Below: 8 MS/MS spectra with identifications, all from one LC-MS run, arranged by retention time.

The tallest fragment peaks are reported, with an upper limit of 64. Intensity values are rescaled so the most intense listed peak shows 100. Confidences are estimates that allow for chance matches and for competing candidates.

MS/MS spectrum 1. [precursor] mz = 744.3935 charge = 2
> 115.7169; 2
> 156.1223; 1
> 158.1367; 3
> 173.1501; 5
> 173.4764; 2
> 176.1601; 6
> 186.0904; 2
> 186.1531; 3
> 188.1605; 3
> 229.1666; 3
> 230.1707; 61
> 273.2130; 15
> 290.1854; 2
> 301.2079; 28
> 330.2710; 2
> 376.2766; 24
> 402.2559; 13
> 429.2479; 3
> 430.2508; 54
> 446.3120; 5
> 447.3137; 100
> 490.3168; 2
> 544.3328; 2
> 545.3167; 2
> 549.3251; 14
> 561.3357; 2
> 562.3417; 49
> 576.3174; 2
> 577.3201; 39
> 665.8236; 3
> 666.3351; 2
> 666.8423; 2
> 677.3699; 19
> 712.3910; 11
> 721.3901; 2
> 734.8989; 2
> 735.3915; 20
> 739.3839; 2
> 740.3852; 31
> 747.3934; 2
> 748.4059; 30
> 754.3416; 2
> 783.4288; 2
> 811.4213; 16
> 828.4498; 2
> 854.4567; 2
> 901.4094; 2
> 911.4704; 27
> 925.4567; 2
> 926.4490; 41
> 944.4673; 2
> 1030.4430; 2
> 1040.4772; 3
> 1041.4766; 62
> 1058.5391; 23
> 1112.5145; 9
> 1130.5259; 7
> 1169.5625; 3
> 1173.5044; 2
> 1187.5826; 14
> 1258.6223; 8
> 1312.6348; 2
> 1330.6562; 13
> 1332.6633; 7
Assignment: [TMT6plex]-AEFYADDAK[TMT6plex]
Probability correct: 99%
Backbone bonds with an ion: 8 of 8 | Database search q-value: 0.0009 | Observed mass: 1486.772 Da
Fragment annotation: y(1) at 376.2766 | y(2) at 447.3137 | y(3) at 562.3417 | y(4) at 677.3699 | y(5) at 748.4059 | y(6) at 911.4704 | y(7) at 1058.5391 | y(8) at 1187.5826 | b(1) at 301.2079 | b(2) at 430.2508 | b(3) at 577.3201 | b(4) at 740.3852 | b(5) at 811.4213 | b(6) at 926.4490 | b(7) at 1041.4766 | b(8) at 1112.5145 | y(3)-H2O at 544.3328 | y(3)-NH3 at 545.3167 | y(8)-H2O at 1169.5625 | a(1) at 273.2130 | a(2) at 402.2559 | a(3) at 549.3251 | a(4) at 712.3910 | a(5) at 783.4288 | parent-H2O++ at 735.3915 | cleaved tag at 230.1707

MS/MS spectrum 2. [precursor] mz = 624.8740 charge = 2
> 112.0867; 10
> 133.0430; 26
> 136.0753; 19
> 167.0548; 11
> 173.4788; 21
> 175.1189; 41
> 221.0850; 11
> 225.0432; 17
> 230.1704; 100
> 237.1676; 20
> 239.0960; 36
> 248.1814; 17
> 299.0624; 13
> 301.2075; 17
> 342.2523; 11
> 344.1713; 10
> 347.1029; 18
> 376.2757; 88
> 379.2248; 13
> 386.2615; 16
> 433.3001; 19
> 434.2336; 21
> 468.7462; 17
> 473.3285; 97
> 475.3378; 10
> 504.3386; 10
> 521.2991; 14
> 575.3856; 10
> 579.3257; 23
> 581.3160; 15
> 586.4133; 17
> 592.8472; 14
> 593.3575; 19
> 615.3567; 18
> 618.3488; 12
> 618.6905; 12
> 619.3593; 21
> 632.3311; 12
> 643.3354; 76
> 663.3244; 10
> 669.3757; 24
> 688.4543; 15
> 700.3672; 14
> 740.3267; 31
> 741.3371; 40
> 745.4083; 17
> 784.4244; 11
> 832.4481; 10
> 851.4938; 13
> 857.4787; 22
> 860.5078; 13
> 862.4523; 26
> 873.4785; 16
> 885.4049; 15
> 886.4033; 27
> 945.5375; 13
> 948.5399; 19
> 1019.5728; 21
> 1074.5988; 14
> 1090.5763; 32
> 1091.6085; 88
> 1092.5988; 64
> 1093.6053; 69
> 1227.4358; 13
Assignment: [TMT6plex]-AMEALQK[TMT6plex]
Probability correct: 90%
Backbone bonds with an ion: 5 of 6 | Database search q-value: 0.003 | Observed mass: 1247.733 Da
Fragment annotation: y(1) at 376.2757 | y(2) at 504.3386 | y(4) at 688.4543 | y(6) at 948.5399 | b(1) at 301.2075 | b(4) at 632.3311 | b(5) at 745.4083 | b(6) at 873.4785 | cleaved tag at 230.1704

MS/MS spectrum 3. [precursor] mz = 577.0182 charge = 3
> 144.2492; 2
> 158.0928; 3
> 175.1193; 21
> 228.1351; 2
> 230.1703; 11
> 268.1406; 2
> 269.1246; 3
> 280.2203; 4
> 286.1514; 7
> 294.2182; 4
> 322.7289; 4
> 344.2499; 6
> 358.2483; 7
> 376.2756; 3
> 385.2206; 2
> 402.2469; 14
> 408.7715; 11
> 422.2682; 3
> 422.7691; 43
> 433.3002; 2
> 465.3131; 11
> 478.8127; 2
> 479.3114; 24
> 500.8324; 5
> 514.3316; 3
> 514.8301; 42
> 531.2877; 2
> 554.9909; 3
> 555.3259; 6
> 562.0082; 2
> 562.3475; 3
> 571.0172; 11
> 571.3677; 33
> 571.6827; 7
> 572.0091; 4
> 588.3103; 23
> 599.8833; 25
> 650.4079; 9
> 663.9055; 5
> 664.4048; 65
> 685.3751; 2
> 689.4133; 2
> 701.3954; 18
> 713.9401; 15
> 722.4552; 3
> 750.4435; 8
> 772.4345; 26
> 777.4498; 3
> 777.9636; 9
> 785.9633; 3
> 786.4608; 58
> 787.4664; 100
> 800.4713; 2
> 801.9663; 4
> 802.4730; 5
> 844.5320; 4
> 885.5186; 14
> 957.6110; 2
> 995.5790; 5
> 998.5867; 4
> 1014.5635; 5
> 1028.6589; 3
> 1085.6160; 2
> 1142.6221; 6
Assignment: [TMT6plex]-K[TMT6plex]GAEIALGEVQR
Probability correct: 99%
Backbone bonds with an ion: 11 of 11 | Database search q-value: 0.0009 | Observed mass: 1728.033 Da
Fragment annotation: y(1) at 175.1193 | y(3) at 402.2469 | y(4) at 531.2877 | y(5) at 588.3103 | y(6) at 701.3954 | y(7) at 772.4345 | y(8) at 885.5186 | y(9) at 1014.5635 | y(11) at 1142.6221 | b(1)++ at 294.2182 | b(2)++ at 322.7289 | b(3)++ at 358.2483 | b(4) at 844.5320 | b(4)++ at 422.7691 | b(5) at 957.6110 | b(5)++ at 479.3114 | b(6) at 1028.6589 | b(6)++ at 514.8301 | b(7)++ at 571.3677 | b(8)++ at 599.8833 | b(9)++ at 664.4048 | b(10)++ at 713.9401 | b(11)++ at 777.9636 | y(1)-NH3 at 158.0928 | y(2)-NH3 at 286.1514 | y(3)-NH3 at 385.2206 | parent-H2O+++ at 571.0172 | int. VQ at 228.1351 | cleaved tag at 230.1703

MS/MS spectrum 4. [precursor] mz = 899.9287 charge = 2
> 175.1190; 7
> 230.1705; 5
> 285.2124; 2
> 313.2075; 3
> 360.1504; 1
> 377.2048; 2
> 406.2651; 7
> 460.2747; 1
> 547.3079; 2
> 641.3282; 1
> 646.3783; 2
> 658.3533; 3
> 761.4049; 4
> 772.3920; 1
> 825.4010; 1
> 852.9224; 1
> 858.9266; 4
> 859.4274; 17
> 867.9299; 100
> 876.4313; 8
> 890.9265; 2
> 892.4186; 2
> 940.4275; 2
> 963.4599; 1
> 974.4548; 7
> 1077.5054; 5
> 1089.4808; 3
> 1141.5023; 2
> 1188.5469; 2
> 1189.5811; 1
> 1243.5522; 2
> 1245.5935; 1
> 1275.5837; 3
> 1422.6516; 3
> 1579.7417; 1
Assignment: [TMT6plex]-M[Oxidation]FSVDDSNPALSDR
Probability correct: 99%
Backbone bonds with an ion: 9 of 13 | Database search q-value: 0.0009 | Observed mass: 1797.843 Da
Fragment annotation: y(1) at 175.1190 | y(6) at 658.3533 | y(7) at 772.3920 | y(8) at 859.4274 | y(9) at 974.4548 | y(10) at 1089.4808 | y(11) at 1188.5469 | y(12) at 1275.5837 | b(1) at 377.2048 | b(5) at 825.4010 | b(6) at 940.4275 | b(8) at 1141.5023 | y(3)-NH3 at 360.1504 | y(6)-NH3 at 641.3282 | b(2)-CH4SO at 460.2747 | b(3)-CH4SO at 547.3079 | b(4)-CH4SO at 646.3783 | b(5)-CH4SO at 761.4049 | b(6)-CH4SO at 876.4313 | b(7)-CH4SO at 963.4599 | b(8)-CH4SO at 1077.5054 | b(10)-CH4SO at 1245.5935 | parent-CH4SO++ at 867.9299 | parent-H2O++ at 890.9265 | cleaved tag at 230.1705

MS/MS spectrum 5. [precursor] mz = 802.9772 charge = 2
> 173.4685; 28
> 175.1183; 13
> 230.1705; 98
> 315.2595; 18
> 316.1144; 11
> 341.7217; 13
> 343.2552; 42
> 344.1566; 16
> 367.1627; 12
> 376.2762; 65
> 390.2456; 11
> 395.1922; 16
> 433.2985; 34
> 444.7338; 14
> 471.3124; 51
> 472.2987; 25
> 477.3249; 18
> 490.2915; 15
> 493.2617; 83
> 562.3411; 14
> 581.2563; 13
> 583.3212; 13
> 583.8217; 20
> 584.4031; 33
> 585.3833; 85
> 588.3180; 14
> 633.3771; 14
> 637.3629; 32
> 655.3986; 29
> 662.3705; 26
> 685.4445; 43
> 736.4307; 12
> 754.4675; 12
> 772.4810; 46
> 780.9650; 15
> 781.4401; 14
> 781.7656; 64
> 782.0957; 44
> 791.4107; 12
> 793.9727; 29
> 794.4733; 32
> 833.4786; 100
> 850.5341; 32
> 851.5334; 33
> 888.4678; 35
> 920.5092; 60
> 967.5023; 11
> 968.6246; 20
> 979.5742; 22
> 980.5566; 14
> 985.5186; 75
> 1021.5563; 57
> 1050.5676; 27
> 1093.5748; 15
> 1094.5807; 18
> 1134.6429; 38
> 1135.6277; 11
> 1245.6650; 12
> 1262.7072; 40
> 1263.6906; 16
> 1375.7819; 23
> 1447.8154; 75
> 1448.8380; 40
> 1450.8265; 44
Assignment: [TMT6plex]-LQLTSPVC[Carbamidomethyl]TK[TMT6plex]
Probability correct: 99%
Backbone bonds with an ion: 9 of 9 | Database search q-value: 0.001 | Observed mass: 1603.940 Da
Fragment annotation: y(1) at 376.2762 | y(2) at 477.3249 | y(3) at 637.3629 | y(4) at 736.4307 | y(5) at 833.4786 | y(6) at 920.5092 | y(7) at 1021.5563 | y(8) at 1134.6429 | y(9) at 1262.7072 | b(1) at 343.2552 | b(2) at 471.3124 | b(3) at 584.4031 | b(4) at 685.4445 | b(5) at 772.4810 | y(9)-NH3 at 1245.6650 | b(5)-H2O at 754.4675 | b(6)-H2O at 851.5334 | a(1) at 315.2595 | parent-H2O++ at 793.9727 | parent-NH3++ at 794.4733 | cleaved tag at 230.1705
Probably co-isolated: [TMT6plex]-LELPPAEEGAAAGGAGGAGASAGGAPPEGGDGK[TMT6plex]/4 at m/z 801.91, with y(2) at 433.2985 | b(2) at 472.2987 | b(3) at 585.3833 | y(5) at 662.3705 | y(6) at 791.4107 | y(7) at 888.4678 | b(7) at 979.5742 | y(8) at 985.5186

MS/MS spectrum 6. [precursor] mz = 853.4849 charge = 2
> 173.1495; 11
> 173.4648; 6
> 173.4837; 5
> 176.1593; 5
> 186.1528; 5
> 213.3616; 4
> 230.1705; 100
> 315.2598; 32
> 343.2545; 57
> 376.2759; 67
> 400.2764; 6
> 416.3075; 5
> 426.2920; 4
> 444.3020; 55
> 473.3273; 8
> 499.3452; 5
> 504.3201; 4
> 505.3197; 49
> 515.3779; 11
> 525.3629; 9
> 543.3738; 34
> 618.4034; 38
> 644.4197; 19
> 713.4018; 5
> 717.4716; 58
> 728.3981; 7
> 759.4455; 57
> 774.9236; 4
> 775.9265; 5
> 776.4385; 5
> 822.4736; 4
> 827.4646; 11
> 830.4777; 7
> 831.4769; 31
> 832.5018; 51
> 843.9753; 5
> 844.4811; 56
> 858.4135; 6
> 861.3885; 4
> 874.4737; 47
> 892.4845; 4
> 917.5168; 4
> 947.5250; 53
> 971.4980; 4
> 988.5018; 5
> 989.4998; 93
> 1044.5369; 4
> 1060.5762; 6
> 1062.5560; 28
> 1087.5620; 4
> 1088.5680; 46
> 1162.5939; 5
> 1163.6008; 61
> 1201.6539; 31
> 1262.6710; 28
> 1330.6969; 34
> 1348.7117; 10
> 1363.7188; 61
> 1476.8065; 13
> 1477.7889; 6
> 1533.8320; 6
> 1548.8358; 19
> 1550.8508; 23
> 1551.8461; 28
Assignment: [TMT6plex]-LTVTDDDVIEK[TMT6plex]
Probability correct: 99%
Backbone bonds with an ion: 10 of 10 | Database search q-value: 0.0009 | Observed mass: 1704.955 Da
Fragment annotation: y(1) at 376.2759 | y(2) at 505.3197 | y(3) at 618.4034 | y(4) at 717.4716 | y(5) at 832.5018 | y(6) at 947.5250 | y(7) at 1062.5560 | y(8) at 1163.6008 | y(9) at 1262.6710 | y(10) at 1363.7188 | b(1) at 343.2545 | b(2) at 444.3020 | b(3) at 543.3738 | b(4) at 644.4197 | b(5) at 759.4455 | b(6) at 874.4737 | b(7) at 989.4998 | b(8) at 1088.5680 | b(9) at 1201.6539 | b(10) at 1330.6969 | y(7)-H2O at 1044.5369 | b(2)-H2O at 426.2920 | b(3)-H2O at 525.3629 | b(7)-H2O at 971.4980 | a(1) at 315.2598 | a(2) at 416.3075 | a(3) at 515.3779 | a(8) at 1060.5762 | parent-H2O++ at 844.4811 | cleaved tag at 230.1705

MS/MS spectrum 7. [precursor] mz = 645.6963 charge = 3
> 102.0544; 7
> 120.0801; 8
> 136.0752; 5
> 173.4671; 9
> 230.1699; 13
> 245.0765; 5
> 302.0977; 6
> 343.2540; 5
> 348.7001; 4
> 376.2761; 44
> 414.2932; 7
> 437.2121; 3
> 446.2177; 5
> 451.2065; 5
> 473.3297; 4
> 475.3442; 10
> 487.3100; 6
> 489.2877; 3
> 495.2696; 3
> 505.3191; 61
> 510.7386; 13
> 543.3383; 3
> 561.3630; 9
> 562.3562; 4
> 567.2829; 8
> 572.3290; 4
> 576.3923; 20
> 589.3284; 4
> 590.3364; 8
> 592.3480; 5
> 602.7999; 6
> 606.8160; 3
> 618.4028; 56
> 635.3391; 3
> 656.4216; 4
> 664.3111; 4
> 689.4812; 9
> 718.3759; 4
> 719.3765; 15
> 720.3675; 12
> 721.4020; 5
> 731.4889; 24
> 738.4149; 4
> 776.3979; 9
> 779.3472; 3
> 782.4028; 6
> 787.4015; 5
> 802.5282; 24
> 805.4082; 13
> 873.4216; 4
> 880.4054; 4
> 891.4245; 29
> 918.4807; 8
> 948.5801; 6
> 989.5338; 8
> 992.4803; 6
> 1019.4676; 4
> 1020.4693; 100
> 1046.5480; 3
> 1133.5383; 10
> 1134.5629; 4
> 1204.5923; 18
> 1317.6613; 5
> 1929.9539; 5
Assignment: [TMT6plex]-ATSTEGDEIALLEK[TMT6plex]
Probability correct: 99%
Backbone bonds with an ion: 11 of 13 | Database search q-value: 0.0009 | Observed mass: 1934.067 Da
Fragment annotation: y(1) at 376.2761 | y(2) at 505.3191 | y(3) at 618.4028 | y(4) at 731.4889 | y(5) at 802.5282 | b(3) at 489.2877 | b(4) at 590.3364 | b(5) at 719.3765 | b(6) at 776.3979 | b(7) at 891.4245 | b(8) at 1020.4693 | b(10) at 1204.5923 | b(11) at 1317.6613 | y(2)-H2O at 487.3100 | b(4)-H2O at 572.3290 | b(7)-H2O at 873.4216 | a(8) at 992.4803 | int. DE at 245.0765 | int. EGD at 302.0977 | Imm-E at 102.0544 | cleaved tag at 230.1699
Probably co-isolated: [TMT6plex]-GLASC[Carbamidomethyl]SLAGTTLTVK[TMT6plex]/3 at m/z 646.38, with y(2) at 475.3442 | y(3) at 576.3923 | y(4) at 689.4812 | b(5) at 718.3759 | b(6) at 805.4082 | b(8) at 989.5338 | b(9) at 1046.5480

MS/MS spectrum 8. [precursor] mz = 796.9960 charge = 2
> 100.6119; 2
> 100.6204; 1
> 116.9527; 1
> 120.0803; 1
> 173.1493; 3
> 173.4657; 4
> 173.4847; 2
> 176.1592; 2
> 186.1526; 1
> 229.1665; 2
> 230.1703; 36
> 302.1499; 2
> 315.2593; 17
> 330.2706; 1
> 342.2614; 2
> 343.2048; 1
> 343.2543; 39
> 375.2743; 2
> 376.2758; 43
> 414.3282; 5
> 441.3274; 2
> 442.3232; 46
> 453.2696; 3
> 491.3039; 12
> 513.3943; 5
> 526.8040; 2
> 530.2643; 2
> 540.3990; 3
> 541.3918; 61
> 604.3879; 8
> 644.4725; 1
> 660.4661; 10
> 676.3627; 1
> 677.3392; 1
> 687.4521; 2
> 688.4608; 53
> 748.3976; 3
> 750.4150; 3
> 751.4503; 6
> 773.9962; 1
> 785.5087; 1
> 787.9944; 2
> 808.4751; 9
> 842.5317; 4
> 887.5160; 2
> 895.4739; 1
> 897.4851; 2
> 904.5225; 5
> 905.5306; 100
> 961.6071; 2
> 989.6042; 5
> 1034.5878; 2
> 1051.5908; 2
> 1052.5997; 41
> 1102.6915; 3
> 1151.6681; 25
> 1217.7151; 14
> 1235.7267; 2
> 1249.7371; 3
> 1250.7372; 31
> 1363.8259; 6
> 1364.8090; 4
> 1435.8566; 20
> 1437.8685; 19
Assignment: [TMT6plex]-IVVFPGFIDK[TMT6plex]
Probability correct: 99%
Backbone bonds with an ion: 9 of 9 | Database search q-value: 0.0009 | Observed mass: 1591.977 Da
Fragment annotation: y(1) at 376.2758 | y(2) at 491.3039 | y(3) at 604.3879 | y(4) at 751.4503 | y(5) at 808.4751 | y(6) at 905.5306 | y(6)++ at 453.2696 | y(7) at 1052.5997 | y(7)++ at 526.8040 | y(8) at 1151.6681 | y(9) at 1250.7372 | b(1) at 343.2543 | b(2) at 442.3232 | b(3) at 541.3918 | b(4) at 688.4608 | b(5) at 785.5087 | b(6) at 842.5317 | b(7) at 989.6042 | b(8) at 1102.6915 | b(9) at 1217.7151 | y(6)-H2O at 887.5160 | y(7)-H2O at 1034.5878 | a(1) at 315.2593 | a(2) at 414.3282 | a(3) at 513.3943 | a(4) at 660.4661 | a(7) at 961.6071 | parent-H2O++ at 787.9944 | int. FPG at 302.1499 | int. PGFID at 530.2643 | Imm-F at 120.0803 | cleaved tag at 230.1703

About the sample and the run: The specimen is from Chlamydomonas reinhardtii. Recorded for this sample: material: extracellular vesicles from culture medium. The proteins were cleaved with trypsin. Fragment spectra were generated by HCD and measured on Orbitrap Fusion.